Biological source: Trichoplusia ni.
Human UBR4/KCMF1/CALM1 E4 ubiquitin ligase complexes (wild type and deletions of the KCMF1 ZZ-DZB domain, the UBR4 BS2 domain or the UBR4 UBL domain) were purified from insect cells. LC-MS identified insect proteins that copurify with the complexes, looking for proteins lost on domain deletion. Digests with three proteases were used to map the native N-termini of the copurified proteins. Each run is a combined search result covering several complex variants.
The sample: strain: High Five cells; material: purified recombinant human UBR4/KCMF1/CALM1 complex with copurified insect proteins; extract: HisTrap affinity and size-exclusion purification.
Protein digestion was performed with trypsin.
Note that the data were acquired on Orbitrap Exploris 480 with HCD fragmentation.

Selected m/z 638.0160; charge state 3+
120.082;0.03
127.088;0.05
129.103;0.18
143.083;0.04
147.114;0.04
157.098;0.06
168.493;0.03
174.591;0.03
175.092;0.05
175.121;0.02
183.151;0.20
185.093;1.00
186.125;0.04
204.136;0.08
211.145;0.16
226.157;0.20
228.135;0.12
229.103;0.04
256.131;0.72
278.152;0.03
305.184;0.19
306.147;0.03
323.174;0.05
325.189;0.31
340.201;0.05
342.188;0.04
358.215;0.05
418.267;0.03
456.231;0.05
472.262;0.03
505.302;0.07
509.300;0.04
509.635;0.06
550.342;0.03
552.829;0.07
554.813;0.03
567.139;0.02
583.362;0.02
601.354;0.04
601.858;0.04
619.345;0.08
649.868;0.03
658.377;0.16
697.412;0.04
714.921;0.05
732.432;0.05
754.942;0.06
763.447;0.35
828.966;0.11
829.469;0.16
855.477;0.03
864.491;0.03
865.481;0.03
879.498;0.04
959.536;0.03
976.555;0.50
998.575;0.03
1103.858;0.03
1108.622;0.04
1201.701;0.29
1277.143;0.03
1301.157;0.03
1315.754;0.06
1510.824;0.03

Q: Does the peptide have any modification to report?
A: Yes, list acetylation on the N-terminus.

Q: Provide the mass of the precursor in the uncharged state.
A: The m/z less the proton mass (1.00728), all multiplied by 3, is 1911.026 Da.

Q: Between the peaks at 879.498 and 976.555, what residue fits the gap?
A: The separation is 97.057, consistent with proline (P) at residue mass 97.053.

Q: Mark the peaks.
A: b2 = 185.09; b3 = 256.13; y9 = 976.56; y14^2 = 763.45; int PIN = 325.19; y11 = 1201.70; int PK = 226.16; int PI-CO = 183.15; y3 = 305.18; y1-H2O = 129.10; int PI = 211.15; y12^2 = 658.38; y15^2 isotope = 829.47; a3 = 228.14; y15^2 = 828.97; y2 = 204.14; y6 = 619.35; y5 = 505.30; y10^2 = 552.83; y12 = 1315.75; a2 = 157.10; int MPIN = 456.23; y7 = 732.43; int PFL = 358.22; int NPK = 340.20; y13^2 = 714.92; y8 = 879.50; y11^2 isotope = 601.86; int MPI = 342.19; y1 = 147.11; y11^2 = 601.35; int PKPFLN = 697.41; y2-H2O = 186.13; int AA = 143.08; int MP = 229.10; y16^2 = 864.49; y9-NH3 = 959.54; y4 = 418.27; int PINPK = 550.34; imm F = 120.08; int PFLN = 472.26; y16-H2O^2 = 855.48; y12-NH3^2 = 649.87; int PKPFL = 583.36

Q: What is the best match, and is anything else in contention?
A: (ac)-AAAMPINPKPFLNSLTGK
Posterior probability: 0.99
Close rivals: nothing close

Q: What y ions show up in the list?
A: y1, y2, y3, y4, y5, y6, y7, y8, y9, y10, y11, y12, y13, y14, y15 and y16.

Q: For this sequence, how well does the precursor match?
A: The calculated m/z is 638.0169, so the error is -1.4 ppm.